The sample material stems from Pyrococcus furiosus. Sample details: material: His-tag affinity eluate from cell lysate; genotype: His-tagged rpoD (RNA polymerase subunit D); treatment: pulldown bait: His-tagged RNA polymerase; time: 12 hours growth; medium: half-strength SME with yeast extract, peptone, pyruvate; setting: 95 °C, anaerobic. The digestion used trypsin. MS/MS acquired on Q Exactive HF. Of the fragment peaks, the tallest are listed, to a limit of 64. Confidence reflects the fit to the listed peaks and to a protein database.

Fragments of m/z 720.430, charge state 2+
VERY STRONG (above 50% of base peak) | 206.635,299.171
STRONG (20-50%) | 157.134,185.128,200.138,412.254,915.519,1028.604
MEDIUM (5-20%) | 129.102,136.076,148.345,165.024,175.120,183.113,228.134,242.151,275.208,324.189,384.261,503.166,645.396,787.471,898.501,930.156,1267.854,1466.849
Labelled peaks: y1-H2O at 129.102, a2 at 157.134, b2 at 185.128, internal-IN-CO at 200.138, internal-IN at 228.134, internal-LQ at 242.151, y2 at 275.208, b3 at 299.171, a4 at 384.261, b4 at 412.254, y6 at 645.396, y8 at 787.471, y9-NH3 at 898.501, y9 at 915.519, y10 at 1028.604
Candidate: AINILQAAAALDKK
Assignment confidence: almost certain
Modifications: none
Formula: C64H114N18O19
Calculated monoisotopic mass: 1438.8508 Da
Explained intensity: 70%
Bond coverage: 7 of 13
Protein: Replication factor C small subunit (rfcS, Q8U4J3)
Protein positions: 733-746
Taxon: Pyrococcus furiosus